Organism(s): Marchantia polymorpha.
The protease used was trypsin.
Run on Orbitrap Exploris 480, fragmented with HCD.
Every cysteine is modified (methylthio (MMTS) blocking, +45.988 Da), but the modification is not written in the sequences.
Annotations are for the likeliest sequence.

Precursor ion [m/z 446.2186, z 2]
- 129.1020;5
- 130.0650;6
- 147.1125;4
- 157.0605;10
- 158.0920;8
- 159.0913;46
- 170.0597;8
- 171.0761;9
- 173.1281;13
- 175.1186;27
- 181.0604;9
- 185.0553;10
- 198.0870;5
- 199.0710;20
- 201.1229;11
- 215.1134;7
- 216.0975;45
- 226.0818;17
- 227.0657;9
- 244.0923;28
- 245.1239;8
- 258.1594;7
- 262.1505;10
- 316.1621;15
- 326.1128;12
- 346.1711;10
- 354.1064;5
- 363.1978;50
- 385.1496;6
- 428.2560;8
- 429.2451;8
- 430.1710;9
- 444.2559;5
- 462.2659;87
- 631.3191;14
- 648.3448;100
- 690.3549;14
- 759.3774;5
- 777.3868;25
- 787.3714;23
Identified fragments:
y1	175.1186
y2	262.1505
y3	363.1978
y4	462.2659
y5	648.3448
y6	777.3868
b2	244.0923
b3	430.1710
y1-NH3	158.0920
y2-NH3	245.1239
y3-NH3	346.1711
y4-H2O	444.2559
y5-NH3	631.3191
y5-NH3++	316.1621
y6-H2O	759.3774
b2-H2O	226.0818
b2-NH3	227.0657
a2	216.0975
int(VT-CO)	173.1281
int(VT)	201.1229
immonium W	159.0913
Putative IDs:
- NEWVTSR 0.99
Formula: C38H58N12O13 | Monoisotopic mass: 890.4246 Da | Precursor error: -2.2 ppm | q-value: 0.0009 | Order not shown by the fragments: none